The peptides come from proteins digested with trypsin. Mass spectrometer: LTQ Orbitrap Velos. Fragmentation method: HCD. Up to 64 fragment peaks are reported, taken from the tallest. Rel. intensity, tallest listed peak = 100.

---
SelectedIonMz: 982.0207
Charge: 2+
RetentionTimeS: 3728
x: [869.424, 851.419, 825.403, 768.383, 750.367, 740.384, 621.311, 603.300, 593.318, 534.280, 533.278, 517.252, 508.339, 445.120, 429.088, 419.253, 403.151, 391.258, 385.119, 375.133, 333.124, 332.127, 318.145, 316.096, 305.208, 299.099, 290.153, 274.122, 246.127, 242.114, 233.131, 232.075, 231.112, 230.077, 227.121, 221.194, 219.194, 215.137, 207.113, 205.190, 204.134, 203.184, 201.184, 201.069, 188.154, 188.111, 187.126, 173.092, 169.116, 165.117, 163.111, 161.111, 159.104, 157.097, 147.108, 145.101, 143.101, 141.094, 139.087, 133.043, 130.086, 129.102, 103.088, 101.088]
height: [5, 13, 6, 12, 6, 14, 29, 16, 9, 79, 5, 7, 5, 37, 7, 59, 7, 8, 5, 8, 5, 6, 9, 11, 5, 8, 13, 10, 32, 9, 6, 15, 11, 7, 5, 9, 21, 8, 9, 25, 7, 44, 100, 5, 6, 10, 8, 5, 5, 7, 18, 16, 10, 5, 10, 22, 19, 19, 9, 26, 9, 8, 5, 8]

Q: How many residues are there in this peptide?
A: Its length is 12 residues.

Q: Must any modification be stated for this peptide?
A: Yes, it is modified: an iTRAQ 8-plex tag on the N-terminus, carbamidomethylation on C7 and an iTRAQ 8-plex tag on K12.

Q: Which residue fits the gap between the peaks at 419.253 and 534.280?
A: Subtraction gives 115.027, which matches the residue mass of aspartate (D) (115.027).

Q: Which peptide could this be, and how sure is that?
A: (+304.21)-NDSFTAC(+57.02)IELGK(+304.21) (0.99)

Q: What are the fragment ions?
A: 133.043 imm C(cam), 305.208 cleaved tag, 333.124 int. TAC(+57.02), 391.258 a1, 419.253 b1, 508.339 y2, 517.252 b2-NH3, 534.280 b2, 593.318 a3, 603.300 b3-H2O, 621.311 b3, 740.384 a4, 750.367 b4-H2O, 768.383 b4, 851.419 b5-H2O, 869.424 b5